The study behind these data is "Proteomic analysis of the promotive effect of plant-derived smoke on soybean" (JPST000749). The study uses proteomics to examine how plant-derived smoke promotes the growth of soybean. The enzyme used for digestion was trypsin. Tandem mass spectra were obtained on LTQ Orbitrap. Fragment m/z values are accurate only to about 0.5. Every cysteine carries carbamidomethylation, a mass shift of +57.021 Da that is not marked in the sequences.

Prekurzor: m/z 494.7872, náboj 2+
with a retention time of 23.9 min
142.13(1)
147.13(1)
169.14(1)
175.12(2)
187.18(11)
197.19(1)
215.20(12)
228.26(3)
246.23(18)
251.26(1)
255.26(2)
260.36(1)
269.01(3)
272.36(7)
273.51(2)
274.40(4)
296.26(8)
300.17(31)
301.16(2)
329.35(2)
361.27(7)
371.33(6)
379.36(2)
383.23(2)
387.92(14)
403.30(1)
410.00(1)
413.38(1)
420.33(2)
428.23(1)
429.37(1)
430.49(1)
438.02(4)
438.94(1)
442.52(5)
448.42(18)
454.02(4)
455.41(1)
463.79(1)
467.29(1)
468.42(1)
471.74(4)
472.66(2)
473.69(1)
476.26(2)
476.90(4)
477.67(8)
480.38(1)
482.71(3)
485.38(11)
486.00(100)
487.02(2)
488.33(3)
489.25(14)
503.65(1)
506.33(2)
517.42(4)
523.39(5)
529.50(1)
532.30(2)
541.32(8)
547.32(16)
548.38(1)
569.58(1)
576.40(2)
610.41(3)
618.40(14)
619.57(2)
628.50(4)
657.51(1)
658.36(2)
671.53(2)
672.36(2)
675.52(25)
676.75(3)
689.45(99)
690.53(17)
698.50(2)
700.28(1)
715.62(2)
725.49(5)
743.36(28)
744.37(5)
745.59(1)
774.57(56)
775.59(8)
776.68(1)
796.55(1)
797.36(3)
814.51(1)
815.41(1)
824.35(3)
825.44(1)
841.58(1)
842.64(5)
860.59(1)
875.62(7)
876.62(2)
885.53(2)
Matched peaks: {"y2": 246.23, "y3": 361.27, "y4": 448.42, "y5": 547.32, "y5^2": 274.40, "y6": 675.52, "y7": 774.57, "y7^2": 387.92, "y8": 875.62, "b2": 215.20, "b5": 541.32, "b6": 628.50, "b7": 743.36, "b8": 842.64, "y2-H2O": 228.26, "y6-NH3": 658.36, "b3-H2O": 296.26, "b5-H2O": 523.39, "b6-H2O": 610.41, "b7-H2O": 725.49, "a2": 187.18, "precursor-H2O^2": 486.00, "y5 iso1": 548.38, "b7 iso1": 744.37, "y7 iso1": 775.59, "y8 iso1": 876.62}
Suggested sequence: LTVQVSDVK
Probability: 0.99
Precursor mass error: -0.2 ppm; Order not shown by the fragments: none